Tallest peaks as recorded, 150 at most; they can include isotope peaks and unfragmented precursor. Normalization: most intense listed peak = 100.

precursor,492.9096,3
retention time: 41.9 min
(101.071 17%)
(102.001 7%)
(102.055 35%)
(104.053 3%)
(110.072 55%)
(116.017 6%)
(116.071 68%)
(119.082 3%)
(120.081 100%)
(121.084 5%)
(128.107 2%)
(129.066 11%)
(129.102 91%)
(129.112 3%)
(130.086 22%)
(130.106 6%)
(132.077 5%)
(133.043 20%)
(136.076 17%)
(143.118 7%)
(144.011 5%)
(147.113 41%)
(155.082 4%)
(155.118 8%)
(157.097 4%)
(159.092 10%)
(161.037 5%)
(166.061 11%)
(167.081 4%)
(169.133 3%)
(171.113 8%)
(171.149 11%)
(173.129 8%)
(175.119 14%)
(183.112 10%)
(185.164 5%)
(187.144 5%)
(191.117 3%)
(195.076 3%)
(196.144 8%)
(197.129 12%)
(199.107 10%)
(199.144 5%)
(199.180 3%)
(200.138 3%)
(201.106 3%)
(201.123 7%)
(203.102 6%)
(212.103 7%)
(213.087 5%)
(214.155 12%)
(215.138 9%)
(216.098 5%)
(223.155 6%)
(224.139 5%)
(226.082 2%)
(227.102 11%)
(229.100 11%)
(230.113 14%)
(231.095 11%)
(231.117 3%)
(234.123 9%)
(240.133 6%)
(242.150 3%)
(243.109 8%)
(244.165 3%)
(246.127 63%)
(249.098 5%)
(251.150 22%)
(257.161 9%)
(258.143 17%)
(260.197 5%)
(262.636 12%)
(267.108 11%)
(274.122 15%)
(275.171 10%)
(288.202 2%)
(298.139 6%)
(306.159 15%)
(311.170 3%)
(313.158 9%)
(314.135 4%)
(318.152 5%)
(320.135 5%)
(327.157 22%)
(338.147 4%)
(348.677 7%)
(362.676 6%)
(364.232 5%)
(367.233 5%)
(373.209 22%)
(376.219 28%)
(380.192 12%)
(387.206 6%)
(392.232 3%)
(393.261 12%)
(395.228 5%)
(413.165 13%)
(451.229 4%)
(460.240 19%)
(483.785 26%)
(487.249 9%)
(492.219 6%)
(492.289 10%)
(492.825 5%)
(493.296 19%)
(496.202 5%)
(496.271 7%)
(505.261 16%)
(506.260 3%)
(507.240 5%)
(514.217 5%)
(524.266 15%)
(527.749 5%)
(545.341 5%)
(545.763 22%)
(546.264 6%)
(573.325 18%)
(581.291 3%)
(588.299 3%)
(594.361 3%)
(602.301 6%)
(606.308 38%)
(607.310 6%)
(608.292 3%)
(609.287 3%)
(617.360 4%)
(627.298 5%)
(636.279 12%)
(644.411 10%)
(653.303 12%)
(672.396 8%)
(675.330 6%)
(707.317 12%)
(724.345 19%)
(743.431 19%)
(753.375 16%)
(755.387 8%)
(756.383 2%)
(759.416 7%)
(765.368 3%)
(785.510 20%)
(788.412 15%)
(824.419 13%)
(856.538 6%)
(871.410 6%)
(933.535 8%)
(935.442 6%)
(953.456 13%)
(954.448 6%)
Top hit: C(+57.02)LIHEAFTETQK
Posterior probability: 99%
PTMs: carbamidomethylation on C1; Protein's organism: Homo sapiens; Precursor neutral mass: 1475.707 Da; Order not fixed by the main ion series: C1-L2
Annotated peaks: 147.113 y1, 275.171 y2, 376.219 y3, 505.261 y4, 606.308 y5, 753.375 y6, 824.419 y7, 953.456 y8, 545.763 y9++, 602.301 y10++, 274.122 b2, 387.206 b3, 524.266 b4, 262.636 b4++, 653.303 b5, 327.157 b5++, 724.345 b6, 362.676 b6++, 871.410 b7, 129.102 y1-H2O, 130.086 y1-NH3, 257.161 y2-H2O, 258.143 y2-NH3, 487.249 y4-H2O, 588.299 y5-H2O, 935.442 y8-H2O, 318.152 b5-H2O++, 954.448 b8-H2O, 133.043 a1, 246.127 a2, 496.271 a4, 212.103 internal TQ-H2O, 223.155 internal IH-CO, 230.113 internal TQ, 249.098 internal HE-H2O, 251.150 internal IH, 267.108 internal HE, 320.135 internal HEA-H2O, 338.147 internal HEA, 364.232 internal LIH, 380.192 internal IHE, 451.229 internal IHEA, 101.071 immonium Q, 102.055 immonium E, 110.072 immonium H, 120.081 immonium F, 121.084 immonium F 13C, 130.106 y1-H2O 13C, 231.117 internal TQ 13C, 506.260 y4 13C, 546.264 y9++ 13C, 607.310 y5 13C

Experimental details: The sample was obtained from Homo sapiens. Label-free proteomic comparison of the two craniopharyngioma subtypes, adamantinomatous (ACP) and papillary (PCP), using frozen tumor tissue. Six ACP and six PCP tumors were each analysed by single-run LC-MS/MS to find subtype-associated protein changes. Experimental condition: material: tumor tissue; clinical group: adamantinomatous craniopharyngioma. Digested with trypsin. The peptide ions were fragmented by HCD; the mass spectrometer was Q Exactive Plus.